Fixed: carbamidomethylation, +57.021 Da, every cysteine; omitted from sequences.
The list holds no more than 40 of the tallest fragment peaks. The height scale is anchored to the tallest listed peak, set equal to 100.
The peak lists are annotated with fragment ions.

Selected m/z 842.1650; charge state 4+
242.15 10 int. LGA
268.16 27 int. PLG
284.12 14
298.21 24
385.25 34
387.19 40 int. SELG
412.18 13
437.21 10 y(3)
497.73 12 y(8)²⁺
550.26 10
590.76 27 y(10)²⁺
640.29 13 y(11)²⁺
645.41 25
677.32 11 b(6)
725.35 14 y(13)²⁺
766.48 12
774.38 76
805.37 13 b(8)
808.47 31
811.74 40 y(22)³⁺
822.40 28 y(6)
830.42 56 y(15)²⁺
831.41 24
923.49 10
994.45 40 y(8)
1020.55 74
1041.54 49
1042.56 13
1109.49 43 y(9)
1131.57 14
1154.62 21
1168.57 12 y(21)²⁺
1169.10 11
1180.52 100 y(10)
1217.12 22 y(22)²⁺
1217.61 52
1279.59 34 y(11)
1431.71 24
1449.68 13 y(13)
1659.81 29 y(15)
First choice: AFESELGAQPPLGFFDPLGLVADGDQEKFDR
Chance of being right: 0.90
Other candidates: none in contention
Precursor mass error: +1.7 ppm
Matched intensity: 53%
Backbone bonds with an ion: 12 of 30
From protein: Fucoxanthin-chlorophyll a-c binding protein F, chloroplastic (FCPF, Q41094)
Taxon: Phaeodactylum tricornutum
Precursor neutral mass: 3364.631 Da

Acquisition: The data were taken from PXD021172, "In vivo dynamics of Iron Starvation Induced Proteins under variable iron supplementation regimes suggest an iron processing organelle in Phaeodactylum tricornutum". Sample origin: Phaeodactylum tricornutum. The sample: material: cells. The digesting enzyme was trypsin. Acquisition was done on Q Exactive Plus.